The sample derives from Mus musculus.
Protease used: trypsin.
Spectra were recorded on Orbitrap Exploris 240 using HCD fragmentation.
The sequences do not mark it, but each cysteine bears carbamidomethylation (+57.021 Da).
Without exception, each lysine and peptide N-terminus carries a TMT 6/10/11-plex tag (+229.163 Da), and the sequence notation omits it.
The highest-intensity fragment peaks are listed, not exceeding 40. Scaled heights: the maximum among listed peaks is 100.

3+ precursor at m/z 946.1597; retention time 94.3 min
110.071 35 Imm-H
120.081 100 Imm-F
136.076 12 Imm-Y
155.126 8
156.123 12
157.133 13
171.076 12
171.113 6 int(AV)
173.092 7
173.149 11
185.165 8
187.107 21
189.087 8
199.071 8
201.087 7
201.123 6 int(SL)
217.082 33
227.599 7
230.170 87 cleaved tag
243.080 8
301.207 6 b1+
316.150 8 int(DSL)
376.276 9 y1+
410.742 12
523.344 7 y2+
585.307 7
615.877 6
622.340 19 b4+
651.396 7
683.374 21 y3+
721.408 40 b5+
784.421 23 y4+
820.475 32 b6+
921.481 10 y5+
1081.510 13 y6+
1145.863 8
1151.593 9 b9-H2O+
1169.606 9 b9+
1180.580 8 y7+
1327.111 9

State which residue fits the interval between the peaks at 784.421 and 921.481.
They sit 137.060 apart, and that matches histidine (H) (residue mass 137.059).

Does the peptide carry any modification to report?
Modifications to report: none.

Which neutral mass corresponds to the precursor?
The calculation (m/z − 1.00728) × 3 returns 2835.457 Da.

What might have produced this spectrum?
AYSAVVFDSLINFVCHTCFK
Chance of being right: 0.99

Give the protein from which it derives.
Histone-lysine N-methyltransferase Smyd1 (Smyd1, P97443), residues 38 to 57.

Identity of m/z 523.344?
That peak, m/z 523.344, is y2+: the last 2 residues (FK), charge 1+.

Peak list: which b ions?
b1, b4, b5, b6 and b9.